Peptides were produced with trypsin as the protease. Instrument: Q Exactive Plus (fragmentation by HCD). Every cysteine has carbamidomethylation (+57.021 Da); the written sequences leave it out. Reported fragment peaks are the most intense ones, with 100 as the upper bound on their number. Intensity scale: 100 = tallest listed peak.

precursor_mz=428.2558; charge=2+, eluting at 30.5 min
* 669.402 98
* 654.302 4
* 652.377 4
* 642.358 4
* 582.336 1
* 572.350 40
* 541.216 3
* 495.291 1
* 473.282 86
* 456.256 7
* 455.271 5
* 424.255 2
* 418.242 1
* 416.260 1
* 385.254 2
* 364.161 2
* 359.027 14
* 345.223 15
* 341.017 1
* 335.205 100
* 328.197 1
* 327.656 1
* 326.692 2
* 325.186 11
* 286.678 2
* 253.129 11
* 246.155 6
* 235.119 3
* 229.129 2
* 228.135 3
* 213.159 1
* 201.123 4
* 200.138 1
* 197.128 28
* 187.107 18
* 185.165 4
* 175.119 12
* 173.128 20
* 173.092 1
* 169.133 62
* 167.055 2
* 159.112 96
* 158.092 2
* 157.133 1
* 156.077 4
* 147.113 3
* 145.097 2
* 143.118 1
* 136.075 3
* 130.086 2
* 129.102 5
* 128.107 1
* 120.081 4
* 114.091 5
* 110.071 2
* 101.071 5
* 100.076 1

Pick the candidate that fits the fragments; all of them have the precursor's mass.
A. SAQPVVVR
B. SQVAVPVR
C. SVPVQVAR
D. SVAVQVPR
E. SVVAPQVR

C - SVPVQVAR. Count the b and y ions that match: 2 for A, 2 for B, 9 for C, 4 for D and 5 for E.

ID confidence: very high, 99%
Labelled peaks:
ion	m/z
y6++	335.21
y6	669.40
a2	159.11
y4	473.28
internal-VP-CO	169.13
y5	572.35
internal-VP	197.13
b2	187.11
y3	345.22
y1	175.12
internal-PVQ	325.19
y4-NH3	456.26
y2	246.16
y4-H2O	455.27
imm(Q)	101.07
y6-NH3	652.38
internal-VQ	228.14
y6-NH3++	326.69
internal-VPVQ	424.26
y5++	286.68
y1-NH3	158.09
y2-NH3	229.13
internal-PVQVA	495.29
y3-NH3	328.20
internal-VQ-CO	200.14